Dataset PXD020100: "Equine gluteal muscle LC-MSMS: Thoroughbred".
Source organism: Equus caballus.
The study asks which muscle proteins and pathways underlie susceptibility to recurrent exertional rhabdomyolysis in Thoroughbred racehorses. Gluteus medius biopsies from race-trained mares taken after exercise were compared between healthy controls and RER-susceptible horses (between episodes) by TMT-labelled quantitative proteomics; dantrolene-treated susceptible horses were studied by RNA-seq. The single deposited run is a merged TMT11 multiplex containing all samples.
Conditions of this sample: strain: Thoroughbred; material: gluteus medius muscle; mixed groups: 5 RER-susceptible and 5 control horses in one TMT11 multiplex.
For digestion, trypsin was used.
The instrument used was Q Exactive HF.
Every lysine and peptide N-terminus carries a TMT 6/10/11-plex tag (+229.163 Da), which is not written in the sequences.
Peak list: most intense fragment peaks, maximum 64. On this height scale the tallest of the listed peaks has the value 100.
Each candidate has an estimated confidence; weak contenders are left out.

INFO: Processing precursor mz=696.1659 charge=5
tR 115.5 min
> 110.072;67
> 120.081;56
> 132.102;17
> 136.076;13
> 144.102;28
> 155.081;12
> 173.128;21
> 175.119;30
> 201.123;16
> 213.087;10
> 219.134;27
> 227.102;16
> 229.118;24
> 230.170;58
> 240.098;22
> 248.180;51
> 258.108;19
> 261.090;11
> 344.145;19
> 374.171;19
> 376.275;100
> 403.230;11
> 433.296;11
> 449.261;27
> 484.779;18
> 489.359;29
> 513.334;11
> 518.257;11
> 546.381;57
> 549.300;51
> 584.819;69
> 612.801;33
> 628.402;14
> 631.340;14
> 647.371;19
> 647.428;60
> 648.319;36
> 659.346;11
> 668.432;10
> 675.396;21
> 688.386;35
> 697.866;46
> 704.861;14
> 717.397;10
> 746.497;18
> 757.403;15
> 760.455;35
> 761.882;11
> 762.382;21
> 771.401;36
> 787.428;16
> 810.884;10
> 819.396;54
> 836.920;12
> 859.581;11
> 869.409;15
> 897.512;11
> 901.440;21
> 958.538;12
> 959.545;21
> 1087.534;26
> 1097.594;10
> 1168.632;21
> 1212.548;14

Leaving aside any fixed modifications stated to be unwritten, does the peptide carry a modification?
Negative.

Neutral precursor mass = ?
Computed: 3475.793 Da. Method: (m/z − 1.00728) × 5.

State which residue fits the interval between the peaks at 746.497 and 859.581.
The spacing comes out at 113.084. That corresponds to leucine or isoleucine (L/I), residue mass 113.084.

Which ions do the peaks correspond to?
y1 +K 376.28
y2 +I 489.36
y3 +G 546.38
y4 +T 647.43
y5 +V 746.50
y6 +L 859.58
b4 647.37
b5 +I 760.46
b6 +H 897.51
b6²⁺ 449.26
b7²⁺ +A 484.78
b8 +E 1097.59
b8²⁺ 549.30
b9 +A 1168.63
b9²⁺ 584.82
b11²⁺ +PE 697.87
b12²⁺ +F 771.40
b13²⁺ +M 836.92
b14²⁺ +E 901.44
VT-CO internal 173.13
VT internal 201.12
PE internal 227.10
VE internal 229.12
EQ-H2O internal 240.10
EQ internal 258.11
ME internal 261.09
PEF internal 374.17
immonium H 110.07
immonium F 120.08
cleaved tag 230.17

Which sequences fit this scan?
QFAAIHAEAPEFMEMSVEQEILVTGIK
How sure: high